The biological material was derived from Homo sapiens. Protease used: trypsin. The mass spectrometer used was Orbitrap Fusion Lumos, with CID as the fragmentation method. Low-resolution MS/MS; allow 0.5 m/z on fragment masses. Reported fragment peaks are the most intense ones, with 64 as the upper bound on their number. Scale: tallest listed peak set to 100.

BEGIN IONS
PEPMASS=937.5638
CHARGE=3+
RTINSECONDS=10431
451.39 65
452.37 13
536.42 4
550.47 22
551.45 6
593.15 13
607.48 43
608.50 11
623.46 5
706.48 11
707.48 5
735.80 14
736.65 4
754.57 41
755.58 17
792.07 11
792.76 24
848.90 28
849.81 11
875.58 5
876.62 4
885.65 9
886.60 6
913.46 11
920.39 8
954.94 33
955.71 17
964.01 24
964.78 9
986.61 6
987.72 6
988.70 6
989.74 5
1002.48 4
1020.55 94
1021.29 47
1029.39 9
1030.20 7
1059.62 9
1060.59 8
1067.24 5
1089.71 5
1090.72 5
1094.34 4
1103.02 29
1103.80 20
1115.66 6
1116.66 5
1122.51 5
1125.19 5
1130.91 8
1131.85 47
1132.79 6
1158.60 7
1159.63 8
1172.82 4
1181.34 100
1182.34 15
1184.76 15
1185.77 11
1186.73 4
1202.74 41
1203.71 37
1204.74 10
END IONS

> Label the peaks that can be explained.
- 451.39: y1
- 452.37: y1 M+1
- 550.47: y2
- 551.45: y2 M+1
- 607.48: y3
- 608.50: y3 M+1
- 735.80: b11++
- 754.57: y4
- 755.58: y4 M+1
- 792.07: b12++
- 848.90: b13++
- 875.58: b5
- 885.65: y5
- 886.60: y5 M+1
- 913.46: b14++
- 954.94: b15-H2O++
- 964.01: b15++
- 986.61: y6
- 1029.39: b16++
- 1089.71: b7
- 1115.66: y7
- 1116.66: y7 M+1
- 1184.76: b8-H2O
- 1185.77: b8-H2O M+1
- 1202.74: b8
- 1203.71: b8 M+1

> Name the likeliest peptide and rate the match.
(tmtpro)-LVATWLTLPVALLETMFGVK(tmtpro)
Certainty: confident